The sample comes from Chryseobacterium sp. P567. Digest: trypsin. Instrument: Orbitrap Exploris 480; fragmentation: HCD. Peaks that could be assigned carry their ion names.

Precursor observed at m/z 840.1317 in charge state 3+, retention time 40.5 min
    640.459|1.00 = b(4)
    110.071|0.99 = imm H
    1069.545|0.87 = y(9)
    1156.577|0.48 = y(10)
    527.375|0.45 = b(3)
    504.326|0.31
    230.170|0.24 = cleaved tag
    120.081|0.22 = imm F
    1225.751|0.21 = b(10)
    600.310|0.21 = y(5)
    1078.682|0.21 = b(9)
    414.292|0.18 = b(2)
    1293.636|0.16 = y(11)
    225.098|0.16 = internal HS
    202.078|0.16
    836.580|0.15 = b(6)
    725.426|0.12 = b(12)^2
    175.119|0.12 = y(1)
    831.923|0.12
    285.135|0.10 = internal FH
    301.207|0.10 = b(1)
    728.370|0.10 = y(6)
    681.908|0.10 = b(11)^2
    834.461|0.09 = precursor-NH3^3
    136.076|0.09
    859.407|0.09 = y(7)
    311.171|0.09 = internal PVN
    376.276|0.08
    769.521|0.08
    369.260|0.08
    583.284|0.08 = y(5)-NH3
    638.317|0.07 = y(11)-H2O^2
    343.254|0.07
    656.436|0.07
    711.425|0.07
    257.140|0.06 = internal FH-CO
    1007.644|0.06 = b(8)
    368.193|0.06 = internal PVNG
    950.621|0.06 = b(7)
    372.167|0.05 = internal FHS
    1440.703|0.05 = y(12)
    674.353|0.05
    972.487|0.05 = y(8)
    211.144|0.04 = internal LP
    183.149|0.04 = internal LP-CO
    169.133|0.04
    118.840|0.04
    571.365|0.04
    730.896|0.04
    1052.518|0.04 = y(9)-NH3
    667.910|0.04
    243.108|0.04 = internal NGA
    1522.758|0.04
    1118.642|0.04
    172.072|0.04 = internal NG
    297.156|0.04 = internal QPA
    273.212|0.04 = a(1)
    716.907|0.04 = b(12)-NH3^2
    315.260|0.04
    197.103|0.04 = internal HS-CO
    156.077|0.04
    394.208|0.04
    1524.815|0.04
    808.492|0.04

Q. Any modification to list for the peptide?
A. Yes, the peptide is modified: a TMT 6/10/11-plex tag on the N-terminus.

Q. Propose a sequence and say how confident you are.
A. (+229.16)-ALLLPVNGAFHSPLMQPAQER
Confidence: confident, 99%

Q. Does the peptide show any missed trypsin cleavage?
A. Zero.

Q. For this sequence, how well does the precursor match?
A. Calc. m/z 840.1316, error +0.2 ppm.